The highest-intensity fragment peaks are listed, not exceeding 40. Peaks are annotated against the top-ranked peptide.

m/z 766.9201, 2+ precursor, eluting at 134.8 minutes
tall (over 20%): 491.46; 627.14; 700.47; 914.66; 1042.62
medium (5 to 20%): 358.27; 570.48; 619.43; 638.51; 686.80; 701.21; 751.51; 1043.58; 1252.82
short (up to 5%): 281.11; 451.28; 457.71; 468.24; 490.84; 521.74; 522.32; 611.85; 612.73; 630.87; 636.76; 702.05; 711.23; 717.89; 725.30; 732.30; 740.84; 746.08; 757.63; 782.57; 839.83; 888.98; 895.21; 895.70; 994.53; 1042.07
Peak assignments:
mz,ion
281.11,y2 +FD
491.46,y4 +PL
619.43,y5 +Q
782.57,y6 +Y
895.70,y7 +L
994.53,y8 +V
638.51,b3 +(tmtpro)-YAV
751.51,b4 +L
914.66,b5 +Y
1042.62,b6 +Q
1252.82,b8 +PL
1043.58,b6 M+1
Peptide: (tmtpro)-YAVLYQPLFD (firm)
PTMs: a TMTpro tag on the N-terminus; Formula: C69[13C]7H110N12[15N]2O19; Share of listed intensity explained: 54%; Bond coverage: 6 of 9; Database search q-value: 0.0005; Organism: Mus musculus; Residues whose order the peaks leave open: Y1-A2, P7-L8, F9-D10

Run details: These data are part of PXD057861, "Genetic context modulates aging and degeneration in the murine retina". organism=Mus musculus. Sample details: material: retina; mixed conditions: nine mouse strains at 4, 12 and 18 months, both sexes, plus pooled carrier channel. Proteins were cut into peptides with trypsin. Note that the data were acquired on Orbitrap Eclipse with CID fragmentation. Fragment masses are of low resolution, good to about 0.5 m/z.